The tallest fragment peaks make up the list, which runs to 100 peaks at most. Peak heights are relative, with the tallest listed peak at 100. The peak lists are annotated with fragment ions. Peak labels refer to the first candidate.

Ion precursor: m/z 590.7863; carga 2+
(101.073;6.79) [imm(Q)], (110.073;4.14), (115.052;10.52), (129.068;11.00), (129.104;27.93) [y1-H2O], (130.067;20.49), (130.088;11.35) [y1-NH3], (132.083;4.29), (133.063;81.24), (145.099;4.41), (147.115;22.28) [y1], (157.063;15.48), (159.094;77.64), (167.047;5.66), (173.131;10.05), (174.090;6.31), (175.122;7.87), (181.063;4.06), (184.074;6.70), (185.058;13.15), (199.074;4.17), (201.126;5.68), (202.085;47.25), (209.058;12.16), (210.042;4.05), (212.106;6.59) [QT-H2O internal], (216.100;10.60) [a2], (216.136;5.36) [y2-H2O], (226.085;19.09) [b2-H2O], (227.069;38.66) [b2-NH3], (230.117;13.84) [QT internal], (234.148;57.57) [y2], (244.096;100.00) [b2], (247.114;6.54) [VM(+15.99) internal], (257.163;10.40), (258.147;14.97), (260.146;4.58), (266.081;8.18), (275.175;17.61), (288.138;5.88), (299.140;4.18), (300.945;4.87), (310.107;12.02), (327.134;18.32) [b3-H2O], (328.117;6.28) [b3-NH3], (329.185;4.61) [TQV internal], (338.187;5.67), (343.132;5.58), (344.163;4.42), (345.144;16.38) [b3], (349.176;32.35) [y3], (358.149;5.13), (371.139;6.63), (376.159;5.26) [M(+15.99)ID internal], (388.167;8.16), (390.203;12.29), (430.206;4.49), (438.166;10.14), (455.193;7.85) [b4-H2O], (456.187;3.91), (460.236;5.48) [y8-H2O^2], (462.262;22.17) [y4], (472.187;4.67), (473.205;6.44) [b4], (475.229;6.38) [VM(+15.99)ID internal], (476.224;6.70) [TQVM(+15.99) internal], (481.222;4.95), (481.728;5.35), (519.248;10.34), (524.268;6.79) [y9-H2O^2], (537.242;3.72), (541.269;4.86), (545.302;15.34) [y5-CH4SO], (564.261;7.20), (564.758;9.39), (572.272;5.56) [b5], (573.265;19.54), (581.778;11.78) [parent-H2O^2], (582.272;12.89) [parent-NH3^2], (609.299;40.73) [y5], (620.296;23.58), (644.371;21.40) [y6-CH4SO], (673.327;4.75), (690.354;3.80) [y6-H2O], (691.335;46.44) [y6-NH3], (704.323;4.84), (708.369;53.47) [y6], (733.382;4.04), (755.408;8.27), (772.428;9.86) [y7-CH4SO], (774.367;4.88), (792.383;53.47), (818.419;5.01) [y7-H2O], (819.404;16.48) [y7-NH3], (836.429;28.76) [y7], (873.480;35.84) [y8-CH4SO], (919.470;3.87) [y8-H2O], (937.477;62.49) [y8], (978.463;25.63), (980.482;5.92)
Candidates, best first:
- DQTQVM(+15.99)IDSK (99%)
Molecular formula: C47H81N13O20S | Monoisotopic mass: 1179.5442 Da | Precursor mass error: +11.8 ppm | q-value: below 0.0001 | From protein: DUF2969 family protein (KII88_08630, A0AB35G181) | Precursor neutral mass: 1179.558 Da | Residues whose order the peaks leave open: D1-Q2

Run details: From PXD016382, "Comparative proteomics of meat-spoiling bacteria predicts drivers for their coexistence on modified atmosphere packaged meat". Sample details: material: bacterial cells; medium: meat simulation medium; time: exponential growth phase. The protein sample was treated with trypsin for digestion. Setup: Q Exactive HF-X, HCD.